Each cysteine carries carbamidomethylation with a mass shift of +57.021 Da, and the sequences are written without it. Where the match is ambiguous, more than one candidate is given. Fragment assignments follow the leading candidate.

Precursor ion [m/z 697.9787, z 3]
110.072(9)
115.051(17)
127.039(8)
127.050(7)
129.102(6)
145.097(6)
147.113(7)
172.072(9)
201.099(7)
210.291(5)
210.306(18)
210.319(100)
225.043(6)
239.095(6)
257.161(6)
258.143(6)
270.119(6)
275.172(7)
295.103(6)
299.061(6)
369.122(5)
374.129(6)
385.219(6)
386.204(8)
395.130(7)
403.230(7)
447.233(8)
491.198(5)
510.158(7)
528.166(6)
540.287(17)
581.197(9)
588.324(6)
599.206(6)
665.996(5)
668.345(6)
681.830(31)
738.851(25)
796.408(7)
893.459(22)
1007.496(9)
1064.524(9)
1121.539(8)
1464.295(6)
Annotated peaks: y1 +K (147.113); y2 +Q (275.172); y3 +Q (403.230); y4 +H (540.287); y5 +Q (668.345); y7 +GA (796.408); y8 +P (893.459); y8^2 (447.233); y10 +GG (1007.496); y11 +G (1064.524); y12 +G (1121.539); y15^2 +PGS (681.830); y17^2 +GG (738.851); b2 +GG (115.051); b3 +G (172.072); y1-H2O (129.102); y2-H2O (257.161); y2-NH3 (258.143); y3-H2O (385.219); y3-NH3 (386.204); b7-NH3 (528.166); b8-NH3 (599.206); internal GSDN (374.129); immonium H (110.072)
Proposed sequence: GGGGSDNAGGPGSGGGGPGAQHQQK
How sure: secure
Precursor error: +1.4 ppm
Share of listed intensity explained: 52%
Cleavages seen: 14 of 24
Neutral mass: 2090.914 Da
Order taken from the database: G4-A8, P11-S13, G19-A20

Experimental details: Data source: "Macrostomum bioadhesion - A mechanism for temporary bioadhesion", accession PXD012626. Organism of origin: Macrostomum lignano. Footprint, tail tissue or PNA pull-down proteins reduced (DTT), alkylated (iodoacetamide), digested with trypsin, chymotrypsin, V8, LysC or LysN, ZipTip C18 cleanup; nano-HPLC C18 column coupled to Q Exactive. The sample: strain: DV1; material: tail tissue; extract: deglycosylated. Digestion enzyme: trypsin. Acquired on Q Exactive with HCD.